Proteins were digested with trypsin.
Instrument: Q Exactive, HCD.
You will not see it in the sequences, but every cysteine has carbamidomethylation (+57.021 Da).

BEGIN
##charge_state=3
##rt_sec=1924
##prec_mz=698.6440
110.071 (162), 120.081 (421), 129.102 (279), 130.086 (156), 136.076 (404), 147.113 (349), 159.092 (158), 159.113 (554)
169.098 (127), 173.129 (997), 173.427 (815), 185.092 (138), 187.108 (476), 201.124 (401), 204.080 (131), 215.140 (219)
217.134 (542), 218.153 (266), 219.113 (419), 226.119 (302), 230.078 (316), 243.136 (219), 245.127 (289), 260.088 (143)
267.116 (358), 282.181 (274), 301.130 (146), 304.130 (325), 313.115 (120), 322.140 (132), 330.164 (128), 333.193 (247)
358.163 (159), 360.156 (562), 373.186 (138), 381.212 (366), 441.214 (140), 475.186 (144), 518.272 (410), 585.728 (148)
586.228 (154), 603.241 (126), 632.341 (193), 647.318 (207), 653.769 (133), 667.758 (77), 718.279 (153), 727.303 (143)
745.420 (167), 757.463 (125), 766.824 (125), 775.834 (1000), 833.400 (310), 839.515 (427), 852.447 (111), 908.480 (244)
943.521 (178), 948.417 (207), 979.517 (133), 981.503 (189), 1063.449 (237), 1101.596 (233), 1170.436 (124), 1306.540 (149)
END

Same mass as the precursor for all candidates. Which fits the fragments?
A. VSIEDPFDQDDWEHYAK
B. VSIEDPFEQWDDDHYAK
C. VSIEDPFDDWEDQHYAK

Candidate A.

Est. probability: 0.99
Assigned peaks:
mz,ion
775.834,y12++
360.156,internal DPF
159.113,a2
217.134,internal PF-CO
187.108,b2
120.081,imm(F)
518.272,y4
136.076,imm(Y)
201.124,y2-NH3
381.212,y3
147.113,y1
833.400,y6
245.127,internal PF
129.102,y1-H2O
282.181,b3-H2O
218.153,y2
1063.449,y8
215.140,internal IE-CO
243.136,internal IE
647.318,y5
948.417,y7
110.071,imm(H)
358.163,internal IED
159.092,imm(W)
130.086,y1-NH3
1306.540,y10
301.130,internal HY
475.186,internal DPFD
727.303,y11++
653.769,y10++
169.098,b2-H2O
603.241,internal PFDQD
766.824,y12-H2O++